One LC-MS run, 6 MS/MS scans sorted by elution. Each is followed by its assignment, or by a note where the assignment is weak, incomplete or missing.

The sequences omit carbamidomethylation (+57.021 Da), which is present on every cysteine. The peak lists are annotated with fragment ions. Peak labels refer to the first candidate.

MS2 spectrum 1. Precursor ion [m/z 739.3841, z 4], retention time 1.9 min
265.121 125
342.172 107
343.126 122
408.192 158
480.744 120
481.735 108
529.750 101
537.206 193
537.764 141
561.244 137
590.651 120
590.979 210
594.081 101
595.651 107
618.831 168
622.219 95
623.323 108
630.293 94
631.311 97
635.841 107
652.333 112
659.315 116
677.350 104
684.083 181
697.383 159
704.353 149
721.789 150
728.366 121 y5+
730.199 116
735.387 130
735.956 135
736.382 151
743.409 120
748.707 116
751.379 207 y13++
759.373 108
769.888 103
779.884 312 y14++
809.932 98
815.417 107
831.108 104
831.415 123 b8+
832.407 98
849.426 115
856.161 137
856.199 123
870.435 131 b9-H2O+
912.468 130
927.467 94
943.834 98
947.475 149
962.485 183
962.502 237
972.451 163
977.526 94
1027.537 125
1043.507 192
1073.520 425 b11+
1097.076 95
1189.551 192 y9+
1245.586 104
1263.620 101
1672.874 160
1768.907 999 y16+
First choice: FYGGHGIVGGQIPLGAGIAFADQYFDRK
Confidence: strong, 90%

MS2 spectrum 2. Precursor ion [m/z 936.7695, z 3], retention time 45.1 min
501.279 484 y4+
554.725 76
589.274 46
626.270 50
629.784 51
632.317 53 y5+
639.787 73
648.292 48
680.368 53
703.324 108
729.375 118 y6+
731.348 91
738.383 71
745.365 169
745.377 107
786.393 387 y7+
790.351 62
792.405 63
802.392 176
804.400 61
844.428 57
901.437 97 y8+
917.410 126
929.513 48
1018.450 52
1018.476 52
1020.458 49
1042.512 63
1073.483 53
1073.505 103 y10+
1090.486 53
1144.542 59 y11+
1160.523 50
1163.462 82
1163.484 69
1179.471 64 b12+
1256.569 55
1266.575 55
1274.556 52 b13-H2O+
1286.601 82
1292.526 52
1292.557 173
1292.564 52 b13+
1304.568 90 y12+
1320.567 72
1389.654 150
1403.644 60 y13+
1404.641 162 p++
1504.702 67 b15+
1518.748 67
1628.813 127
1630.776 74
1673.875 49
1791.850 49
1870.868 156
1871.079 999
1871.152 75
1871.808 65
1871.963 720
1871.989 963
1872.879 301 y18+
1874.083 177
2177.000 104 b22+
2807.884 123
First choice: NM[+15.9949]VTGAAQM[+15.9949]DGAILVCAATDGPMPQTR
Confidence: strong, 90%

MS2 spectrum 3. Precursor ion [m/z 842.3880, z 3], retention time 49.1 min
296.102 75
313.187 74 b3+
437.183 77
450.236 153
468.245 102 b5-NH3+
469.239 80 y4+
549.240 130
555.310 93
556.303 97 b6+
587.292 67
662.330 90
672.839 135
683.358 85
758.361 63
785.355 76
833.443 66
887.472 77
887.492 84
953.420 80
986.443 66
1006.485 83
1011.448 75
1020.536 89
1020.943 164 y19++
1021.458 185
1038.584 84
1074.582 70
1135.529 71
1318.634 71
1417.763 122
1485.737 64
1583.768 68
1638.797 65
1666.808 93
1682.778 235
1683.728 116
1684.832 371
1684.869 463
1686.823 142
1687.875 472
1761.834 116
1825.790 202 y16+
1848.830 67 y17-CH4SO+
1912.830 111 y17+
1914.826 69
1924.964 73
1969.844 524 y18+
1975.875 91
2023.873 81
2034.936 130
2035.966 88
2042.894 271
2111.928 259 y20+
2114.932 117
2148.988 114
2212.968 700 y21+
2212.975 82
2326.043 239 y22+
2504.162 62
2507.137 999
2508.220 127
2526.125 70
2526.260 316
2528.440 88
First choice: QAITAAGSGCMAAM[+15.9949]DAEKYLAELH
Confidence: weak, 55%
Next best: QAITAAGSGCM[+15.9949]AAMDAEKYLAELH (very weak, 30%)

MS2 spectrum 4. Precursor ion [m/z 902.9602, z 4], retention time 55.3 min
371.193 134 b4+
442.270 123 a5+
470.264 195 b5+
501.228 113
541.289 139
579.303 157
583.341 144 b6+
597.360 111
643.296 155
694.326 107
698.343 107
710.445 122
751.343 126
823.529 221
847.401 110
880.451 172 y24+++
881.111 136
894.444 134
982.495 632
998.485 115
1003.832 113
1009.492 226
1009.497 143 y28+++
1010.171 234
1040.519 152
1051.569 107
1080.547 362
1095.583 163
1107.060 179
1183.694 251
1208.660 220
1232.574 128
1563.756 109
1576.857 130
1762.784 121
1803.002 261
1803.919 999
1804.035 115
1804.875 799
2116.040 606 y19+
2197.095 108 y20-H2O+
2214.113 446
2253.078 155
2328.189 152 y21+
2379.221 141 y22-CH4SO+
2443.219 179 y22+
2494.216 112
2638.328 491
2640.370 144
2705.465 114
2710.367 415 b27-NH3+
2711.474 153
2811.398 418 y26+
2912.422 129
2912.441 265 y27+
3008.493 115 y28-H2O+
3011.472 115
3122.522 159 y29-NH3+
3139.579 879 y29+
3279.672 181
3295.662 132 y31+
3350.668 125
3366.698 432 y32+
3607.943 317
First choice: IEAGVINTGDPVDIVGMGDEKLTSTITGVEM[+15.9949]FRK
Confidence: weak, 60%
Next best: IEAGVINTGDPVDIVGM[+15.9949]GDEKLTSTITGVEMFRK (very weak, 25%)

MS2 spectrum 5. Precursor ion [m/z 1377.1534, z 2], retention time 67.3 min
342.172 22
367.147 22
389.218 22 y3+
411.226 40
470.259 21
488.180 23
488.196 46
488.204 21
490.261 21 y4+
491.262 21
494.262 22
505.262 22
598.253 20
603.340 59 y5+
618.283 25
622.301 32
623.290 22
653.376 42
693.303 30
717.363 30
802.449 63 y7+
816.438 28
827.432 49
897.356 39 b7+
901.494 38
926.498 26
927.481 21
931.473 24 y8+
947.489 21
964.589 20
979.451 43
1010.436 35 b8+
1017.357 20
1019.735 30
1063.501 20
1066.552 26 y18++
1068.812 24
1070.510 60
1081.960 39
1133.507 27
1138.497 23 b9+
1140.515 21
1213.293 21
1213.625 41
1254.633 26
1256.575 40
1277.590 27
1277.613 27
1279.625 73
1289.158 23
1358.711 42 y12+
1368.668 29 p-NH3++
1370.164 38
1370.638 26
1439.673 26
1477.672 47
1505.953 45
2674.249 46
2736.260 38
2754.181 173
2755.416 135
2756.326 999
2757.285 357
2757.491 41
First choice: YCGQLQM[+15.9949]IQEQISNLEAQITDVR
Confidence: strong, 90%

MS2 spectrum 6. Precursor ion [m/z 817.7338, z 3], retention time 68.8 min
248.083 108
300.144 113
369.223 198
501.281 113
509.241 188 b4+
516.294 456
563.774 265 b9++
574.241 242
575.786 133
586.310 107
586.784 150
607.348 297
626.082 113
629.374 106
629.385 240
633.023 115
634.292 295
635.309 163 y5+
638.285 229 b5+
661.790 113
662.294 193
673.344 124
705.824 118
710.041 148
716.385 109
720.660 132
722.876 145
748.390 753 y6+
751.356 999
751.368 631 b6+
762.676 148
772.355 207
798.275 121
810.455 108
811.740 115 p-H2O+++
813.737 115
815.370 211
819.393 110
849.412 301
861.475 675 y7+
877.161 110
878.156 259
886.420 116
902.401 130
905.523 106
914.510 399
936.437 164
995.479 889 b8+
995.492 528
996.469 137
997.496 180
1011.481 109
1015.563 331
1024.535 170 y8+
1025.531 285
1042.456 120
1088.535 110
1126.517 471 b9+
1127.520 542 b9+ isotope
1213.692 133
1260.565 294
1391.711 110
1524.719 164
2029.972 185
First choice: HIEEELPFMATEYIIMEEVK
Confidence: strong, 90%

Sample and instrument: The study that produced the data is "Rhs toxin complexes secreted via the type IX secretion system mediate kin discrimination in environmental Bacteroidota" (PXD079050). Organism of origin: Chryseobacterium nematophagum. Recorded for this sample: material: culture supernatant (secreted proteins); time: overnight culture; extract: TCA precipitation. The enzyme used for digestion was trypsin. Spectra from timsTOF HT.